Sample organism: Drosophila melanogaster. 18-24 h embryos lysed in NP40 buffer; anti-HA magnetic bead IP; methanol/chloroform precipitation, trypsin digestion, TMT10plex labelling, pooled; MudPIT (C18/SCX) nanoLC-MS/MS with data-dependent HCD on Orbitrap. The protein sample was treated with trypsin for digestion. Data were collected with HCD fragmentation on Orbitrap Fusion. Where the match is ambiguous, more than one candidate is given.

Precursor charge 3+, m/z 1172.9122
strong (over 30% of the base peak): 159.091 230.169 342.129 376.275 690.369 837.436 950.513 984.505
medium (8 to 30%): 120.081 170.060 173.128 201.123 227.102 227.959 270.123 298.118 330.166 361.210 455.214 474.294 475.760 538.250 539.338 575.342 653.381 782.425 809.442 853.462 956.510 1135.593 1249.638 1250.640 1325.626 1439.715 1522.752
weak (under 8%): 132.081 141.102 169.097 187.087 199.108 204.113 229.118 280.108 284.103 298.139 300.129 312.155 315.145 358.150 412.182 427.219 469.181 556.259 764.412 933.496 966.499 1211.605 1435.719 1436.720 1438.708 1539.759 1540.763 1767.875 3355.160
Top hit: (tmt)-MITDFFPEDITVEWQWNGQPAENYK(tmt)
Reliability: almost certain
PTMs: a TMT 6/10/11-plex tag on the N-terminus and a TMT 6/10/11-plex tag on K25 | Elemental formula: C157[13C]8H236N34[15N]2O47S | Theoretical neutral mass: 3515.7113 Da | Share of listed intensity explained: 84% | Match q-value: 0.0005 | Precursor neutral mass: 3515.715 Da | Peptide ends: one end was not made by the enzyme | Residues the ladder does not order: P7-D9, V12-E13, W14-Q15, G18-Q19
Peak assignments: 376.28: y1, 539.34: y2, 653.38: y3, 782.43: y4, 853.46: y5, 950.51: y6, 475.76: y6^2, 1135.59: y8, 1249.64: y9, 1435.72: y10, 361.21: b1, 474.29: b2, 575.34: b3, 690.37: b4, 837.44: b5, 984.51: b6, 1325.63: b9, 1438.71: b10, 1539.76: b11, 1767.88: b13, 764.41: y4-18, 933.50: y6-17, 966.50: b6-18, 809.44: a5, 956.51: a6, 141.10: PA-28 internal, 169.10: PA internal, 173.13: TV-28 internal, 199.11: PE-28 internal, 201.12: TV internal, 227.10: PE internal, 229.12: DI internal, 298.14: PAE internal, 300.13: NGQ internal, 312.16: ITD-18 internal, 315.15: WQ internal, 330.17: ITD internal, 342.13: PED internal, 358.15: WNG internal, 412.18: PAEN internal, 455.21: PEDI internal, 556.26: PEDIT internal, 120.08: Imm-F, 159.09: Imm-W, 230.17: cleaved tag, 1436.72: y10 iso1, 1540.76: b11 iso1